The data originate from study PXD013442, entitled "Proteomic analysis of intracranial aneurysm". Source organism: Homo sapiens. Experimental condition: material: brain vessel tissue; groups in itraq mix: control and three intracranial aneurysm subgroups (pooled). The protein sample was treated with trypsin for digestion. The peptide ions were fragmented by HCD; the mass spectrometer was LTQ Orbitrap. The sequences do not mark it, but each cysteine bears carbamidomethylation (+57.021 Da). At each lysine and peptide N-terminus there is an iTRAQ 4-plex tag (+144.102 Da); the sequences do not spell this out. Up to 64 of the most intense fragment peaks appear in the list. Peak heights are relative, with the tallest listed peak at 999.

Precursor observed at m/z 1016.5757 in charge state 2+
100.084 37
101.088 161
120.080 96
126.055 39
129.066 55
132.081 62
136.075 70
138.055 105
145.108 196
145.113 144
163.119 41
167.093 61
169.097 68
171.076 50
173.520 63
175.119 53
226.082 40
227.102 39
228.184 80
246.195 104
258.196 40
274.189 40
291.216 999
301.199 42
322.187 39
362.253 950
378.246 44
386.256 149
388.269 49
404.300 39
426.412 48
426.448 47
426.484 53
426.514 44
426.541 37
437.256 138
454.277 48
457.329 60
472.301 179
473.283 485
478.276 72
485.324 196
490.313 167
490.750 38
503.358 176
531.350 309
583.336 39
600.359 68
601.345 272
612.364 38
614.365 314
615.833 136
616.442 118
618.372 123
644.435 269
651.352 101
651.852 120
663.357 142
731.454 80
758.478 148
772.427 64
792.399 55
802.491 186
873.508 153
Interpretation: NKLNDLEDALQQAK
Conf.: firm, 99%
Modified residues: only the fixed ones
Elemental formula: C79[13C]9H150N23[15N]3O28
Calculated monoisotopic mass: 2031.1326 Da
Bond coverage: 10 of 13
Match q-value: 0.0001
From protein: Keratin, type II cytoskeletal 1 (KRT1, P04264)
Neutral mass: 2031.137 Da
Order not fixed by the main ion series: N1-K2, L6-D8
Marked peaks: 291.216 y1, 362.253 y2, 490.313 y3, 618.372 y4, 731.454 y5, 802.491 y6, 531.350 b2, 644.435 b3, 758.478 b4, 873.508 b5, 615.833 b8^2, 651.352 b9^2, 274.189 y1-17, 472.301 y3-18, 473.283 y3-17, 600.359 y4-18, 601.345 y4-17, 503.358 a2, 616.442 a3, 651.852 b9^2 13C